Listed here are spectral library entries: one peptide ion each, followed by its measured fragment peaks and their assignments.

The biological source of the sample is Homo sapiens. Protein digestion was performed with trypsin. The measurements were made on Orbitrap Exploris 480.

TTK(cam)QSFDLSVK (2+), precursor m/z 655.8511
[113.102 8]
[120.081 8] Imm-F
[129.102 61] y1-H2O
[130.087 70] y1-NH3
[136.076 7]
[141.101 36]
[147.113 83] y1
[157.099 16]
[159.098 11]
[169.098 58]
[175.110 35] a2
[186.124 81]
[203.107 28]
[228.163 7]
[231.098 13]
[246.181 35] y2
[270.145 21]
[287.172 8] internal TK(cam)
[314.180 9] internal K(cam)Q
[327.168 8]
[333.213 38] y3
[350.135 8] internal SFD
[371.192 7] b3-NH3
[388.219 7] b3
[405.246 7]
[415.212 6]
[428.269 7]
[433.204 14] b7++
[446.297 48] y4
[461.169 9]
[499.251 9] b4-NH3
[516.273 22] b4
[517.765 13]
[523.791 19]
[532.271 11]
[545.780 10]
[550.260 7]
[554.803 88] y9++
[561.323 18] y5
[585.238 12]
[596.316 10] y10-H2O++
[601.350 13]
[603.316 10] b5
[605.330 41] y10++
[624.834 18]
[633.331 16]
[646.842 21] prec-H2O++
[663.315 22]
[708.395 20] y6
[732.366 7] b6-H2O
[750.380 11] b6
[776.398 10]
[795.425 100] y7
[845.413 11]
[863.426 11]
[865.405 56] b7
[906.459 57] y8-NH3
[923.484 91] y8
[944.480 8]
[962.494 8]
[978.492 12] b8
[1047.510 25] b9-H2O
[1065.522 18] b9
[1108.602 51] y9
Estimated confidence: very likely, 90%

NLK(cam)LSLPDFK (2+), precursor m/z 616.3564
[110.071 23]
[113.099 5]
[120.081 44] Imm-F
[129.101 44] y1-H2O
[130.083 20]
[136.076 11]
[141.102 36]
[143.115 15]
[147.113 41] y1
[155.111 10]
[169.099 34]
[175.119 17]
[183.117 12]
[186.124 62]
[200.139 59] a2
[213.088 18] internal PD
[226.153 8]
[228.134 8] b2
[254.155 11]
[276.166 12]
[282.179 14]
[288.203 13]
[294.181 100] y2
[299.208 5] internal LK(cam)
[309.191 10]
[351.203 5]
[360.157 9] internal PDF
[368.224 6]
[379.198 9]
[396.224 14] b3-NH3
[409.209 7] y3
[413.241 10]
[440.287 7]
[474.248 7]
[488.249 9] y4-H2O
[499.301 7]
[502.792 23] y8++
[506.261 79] y4
[509.310 9] b4-NH3
[526.328 18]
[559.331 9] y9++
[564.327 15]
[578.330 6]
[593.854 5]
[595.353 11] b5-H2O
[601.806 9]
[607.847 8] prec-NH3++
[613.367 13] b5
[619.344 15] y5
[691.407 6]
[698.459 5] a6
[706.378 47] y6
[708.453 11]
[711.403 17]
[726.454 14] b6
[774.426 7]
[796.408 6]
[819.461 68] y7
[834.467 7]
[891.538 7]
[902.485 12]
[938.533 12] b8
[1004.577 40] y8
[1065.549 22]
Estimated confidence: very likely, 90%